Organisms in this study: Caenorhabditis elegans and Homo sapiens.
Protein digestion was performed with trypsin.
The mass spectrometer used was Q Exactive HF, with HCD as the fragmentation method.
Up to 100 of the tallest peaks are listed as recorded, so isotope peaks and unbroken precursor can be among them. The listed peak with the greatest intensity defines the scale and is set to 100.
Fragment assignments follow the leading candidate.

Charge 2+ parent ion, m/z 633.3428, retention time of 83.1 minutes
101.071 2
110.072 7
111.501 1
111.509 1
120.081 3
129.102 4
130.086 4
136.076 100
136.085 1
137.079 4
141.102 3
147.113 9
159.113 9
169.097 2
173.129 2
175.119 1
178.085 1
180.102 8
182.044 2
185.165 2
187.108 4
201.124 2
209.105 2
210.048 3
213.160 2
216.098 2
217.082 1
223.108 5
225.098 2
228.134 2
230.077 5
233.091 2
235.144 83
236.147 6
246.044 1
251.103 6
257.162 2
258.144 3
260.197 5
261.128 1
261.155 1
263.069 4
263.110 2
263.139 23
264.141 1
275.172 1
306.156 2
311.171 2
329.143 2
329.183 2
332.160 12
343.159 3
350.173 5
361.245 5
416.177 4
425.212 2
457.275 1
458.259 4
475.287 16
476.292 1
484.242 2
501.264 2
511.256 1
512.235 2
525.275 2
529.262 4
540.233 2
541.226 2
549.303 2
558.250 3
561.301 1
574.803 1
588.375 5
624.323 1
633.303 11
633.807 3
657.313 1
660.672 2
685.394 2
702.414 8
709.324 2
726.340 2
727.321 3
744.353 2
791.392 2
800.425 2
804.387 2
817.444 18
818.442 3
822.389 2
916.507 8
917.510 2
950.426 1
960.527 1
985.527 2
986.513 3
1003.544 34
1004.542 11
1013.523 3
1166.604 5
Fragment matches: 147.113 -> y1; 260.197 -> y2; 361.245 -> y3; 475.287 -> y4; 588.375 -> y5; 702.414 -> y6; 817.444 -> y7; 916.507 -> y8; 1003.544 -> y9; 1166.604 -> y10; 263.139 -> b2; 350.173 -> b3; 791.392 -> b7; 129.102 -> y1-H2O; 130.086 -> y1-NH3; 457.275 -> y4-H2O; 458.259 -> y4-NH3; 685.394 -> y6-NH3; 985.527 -> y9-H2O; 986.513 -> y9-NH3; 574.803 -> y10-H2O++; 332.160 -> b3-H2O; 235.144 -> a2; 159.113 -> internal-SV-CO; 169.097 -> internal-SV-H2O; 187.108 -> internal-SV; 216.098 -> internal-NT; 223.108 -> internal-YS-CO; 228.134 -> internal-NI; 230.077 -> internal-DN; 233.091 -> internal-YS-H2O; 251.103 -> internal-YS; 311.171 -> internal-INT-H2O; 329.143 -> internal-VDN; 329.183 -> internal-INT; 343.159 -> internal-DNI; 416.177 -> internal-SVDN; 136.076 -> imm Y; 137.079 -> imm Y isotope; 236.147 -> a2 isotope; 264.141 -> b2 isotope; 476.292 -> y4 isotope; 818.442 -> y7 isotope; 917.510 -> y8 isotope; 1004.542 -> y9 isotope
Suggested sequence: VYSVDNINTIK
Assignment confidence: 99%
Modifications: none; Chemical formula: C56H92N14O19; Theoretical neutral mass: 1264.6663 Da; Mass error: +3.7 ppm; Intensity explained: 78%; Bond coverage: 10 of 10; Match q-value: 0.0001; Source protein: CUB_2 domain-containing protein (CELE_F54E2.1, Q9TXK1); Protein positions: 127-137; Order not shown by the fragments: none